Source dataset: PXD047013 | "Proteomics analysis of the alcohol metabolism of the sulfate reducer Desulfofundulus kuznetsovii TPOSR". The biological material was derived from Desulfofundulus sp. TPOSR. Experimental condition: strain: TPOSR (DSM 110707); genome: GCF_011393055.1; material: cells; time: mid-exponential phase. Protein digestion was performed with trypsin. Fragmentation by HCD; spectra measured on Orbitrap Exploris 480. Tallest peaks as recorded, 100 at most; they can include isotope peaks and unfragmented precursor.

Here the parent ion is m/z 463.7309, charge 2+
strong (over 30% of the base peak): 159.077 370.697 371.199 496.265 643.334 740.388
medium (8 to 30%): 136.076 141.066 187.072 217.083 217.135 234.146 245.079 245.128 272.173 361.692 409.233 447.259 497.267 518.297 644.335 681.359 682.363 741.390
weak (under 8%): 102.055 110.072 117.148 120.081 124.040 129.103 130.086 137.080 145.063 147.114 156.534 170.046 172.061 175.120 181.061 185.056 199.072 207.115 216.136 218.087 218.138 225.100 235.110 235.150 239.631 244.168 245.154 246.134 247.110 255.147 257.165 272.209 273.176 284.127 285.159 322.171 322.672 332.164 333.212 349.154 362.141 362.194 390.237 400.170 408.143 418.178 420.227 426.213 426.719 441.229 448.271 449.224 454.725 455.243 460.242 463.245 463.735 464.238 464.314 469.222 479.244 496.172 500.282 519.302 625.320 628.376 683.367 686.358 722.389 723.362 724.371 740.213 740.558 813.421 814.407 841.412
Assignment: GEPFSHPR
Reliability: 99%
Runners-up: none
Calculated mass: 925.4406 Da
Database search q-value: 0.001
Protein: Tungsten cofactor oxidoreducase radical SAM maturase (SAMN02745219_02400, A0A1M6IQS3)
Location: 119-126
Precursor neutral mass: 925.447 Da
Cleavage: one end was not made by the enzyme
Order not shown by the fragments: G1-E2
Peak assignments:
ion	m/z
immonium E	102.055
immonium H	110.072
immonium F	120.081
a2	159.077
y1	175.120
b2	187.072
int FS-CO	207.115
int PF-CO	217.135
int PF-CO M+1	218.138
int SH	225.100
int FS	235.110
y4-H2O++	239.631
int PF	245.128
int PF M+1	246.134
y2-NH3	255.147
y2	272.173
y2 M+1	273.176
b3	284.127
y5++	322.171
y5++ M+1	322.672
int PFS	332.164
y6-H2O++	361.692
y6-H2O++ M+1	362.194
y6++	370.697
y6++ M+1	371.199
y3	409.233
y7-H2O++	426.213
y7-H2O++ M+1	426.719
prec-H2O++	454.725
int PFSH	469.222
y4-NH3	479.244
y4	496.265
y4 M+1	497.267
y5-H2O	625.320
y5	643.334
y5 M+1	644.335
y6-NH3	723.362
y6-NH3 M+1	724.371
y6	740.388
y6 M+1	741.390